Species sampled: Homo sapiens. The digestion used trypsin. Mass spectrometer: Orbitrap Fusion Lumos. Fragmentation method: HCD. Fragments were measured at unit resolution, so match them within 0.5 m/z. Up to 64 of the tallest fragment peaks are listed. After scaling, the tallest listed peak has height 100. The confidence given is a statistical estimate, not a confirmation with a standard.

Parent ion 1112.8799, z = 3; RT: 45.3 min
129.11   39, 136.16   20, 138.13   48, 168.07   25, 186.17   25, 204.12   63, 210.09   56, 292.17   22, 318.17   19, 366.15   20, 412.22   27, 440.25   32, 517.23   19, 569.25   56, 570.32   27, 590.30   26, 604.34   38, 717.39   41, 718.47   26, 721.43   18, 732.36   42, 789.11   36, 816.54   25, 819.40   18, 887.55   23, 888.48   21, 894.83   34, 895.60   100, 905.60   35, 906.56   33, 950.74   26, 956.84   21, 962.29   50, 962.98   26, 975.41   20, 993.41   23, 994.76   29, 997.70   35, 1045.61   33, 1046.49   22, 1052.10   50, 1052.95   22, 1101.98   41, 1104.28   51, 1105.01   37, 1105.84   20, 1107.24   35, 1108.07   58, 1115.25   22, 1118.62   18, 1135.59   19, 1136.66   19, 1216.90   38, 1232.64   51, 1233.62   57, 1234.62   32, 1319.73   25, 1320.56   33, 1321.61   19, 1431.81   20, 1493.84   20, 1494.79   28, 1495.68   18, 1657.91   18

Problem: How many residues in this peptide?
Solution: 32 residues long.

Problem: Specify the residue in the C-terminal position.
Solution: K, that is, lysine.

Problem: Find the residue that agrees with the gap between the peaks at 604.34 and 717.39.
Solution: The spacing of 113.05 matches leucine or isoleucine (L/I), whose residue mass is 113.08.

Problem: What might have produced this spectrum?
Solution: IAYKNWETEITAQPDGGKTENCAVLSGAANGK (prob. 0.99)

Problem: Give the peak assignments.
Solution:
* 129.11 = y1-H2O+
* 136.16 = immonium Y
* 186.17 = y2-H2O+
* 204.12 = y2+
* 318.17 = y3+
* 517.23 = y6+
* 590.30 = b5+
* 604.34 = y7+
* 717.39 = y8+
* 789.11 = y17++
* 816.54 = y9+
* 887.55 = y10+
* 894.83 = y19++
* 905.60 = b7+
* 994.76 = y21++
* 1101.98 = y23++
* 1107.24 = precursor-H2O+++
* 1108.07 = b20-H2O++
* 1118.62 = b9-NH3+
* 1135.59 = b9+
* 1216.90 = y25++
* 1233.62 = y13+
* 1234.62 = y13+ isotope

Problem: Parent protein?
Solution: Tetranectin (CLEC3B, P05452), residues 152 to 183.

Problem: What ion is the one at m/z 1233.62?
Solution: The identity of the m/z 1233.62 peak is y13+: the last 13 residues (ENCAVLSGAANGK), charge 1+.